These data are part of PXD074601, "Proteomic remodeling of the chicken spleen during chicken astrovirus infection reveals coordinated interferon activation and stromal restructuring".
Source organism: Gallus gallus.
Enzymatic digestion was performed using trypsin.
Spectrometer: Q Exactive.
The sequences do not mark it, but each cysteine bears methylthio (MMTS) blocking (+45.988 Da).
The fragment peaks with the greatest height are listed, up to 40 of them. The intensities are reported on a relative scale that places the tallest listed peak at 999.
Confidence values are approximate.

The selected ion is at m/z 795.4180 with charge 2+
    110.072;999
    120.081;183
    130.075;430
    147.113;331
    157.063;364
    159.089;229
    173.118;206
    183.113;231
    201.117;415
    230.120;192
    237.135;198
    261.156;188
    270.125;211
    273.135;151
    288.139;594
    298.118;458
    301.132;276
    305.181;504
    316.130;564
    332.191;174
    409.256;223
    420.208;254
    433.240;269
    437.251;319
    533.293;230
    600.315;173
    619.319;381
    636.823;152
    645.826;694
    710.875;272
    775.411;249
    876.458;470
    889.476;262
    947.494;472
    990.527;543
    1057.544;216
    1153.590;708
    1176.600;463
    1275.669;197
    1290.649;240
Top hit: VTVHYTGWLLDGTK, 0.99
Matched intensity: 51% | Bond coverage: 8 of 13 | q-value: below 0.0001 | Residues the ladder does not order: V1-V3, G7-L9, G12-T13
Explained peaks:
- 147.113: y1
- 305.181: y3
- 420.208: y4
- 533.293: y5
- 889.476: y8
- 990.527: y9
- 1153.590: y10
- 1290.649: y11
- 645.826: y11²⁺
- 437.251: b4
- 600.315: b5
- 1057.544: b9
- 636.823: y11-H2O²⁺
- 183.113: b2-H2O
- 409.256: a4
- 237.135: internal VH
- 273.135: internal HY-CO
- 301.132: internal HY
- 110.072: immonium H
- 159.089: immonium W
Another precursor seems to contribute: EWVTQATGVWTANK, 2+, precursor 795.90. Ions: y2 261.156, b2 316.130, y3 332.191, y4 433.240, y5 619.319, y7 775.411, y8 876.458, y9 947.494, y11 1176.600, y12 1275.669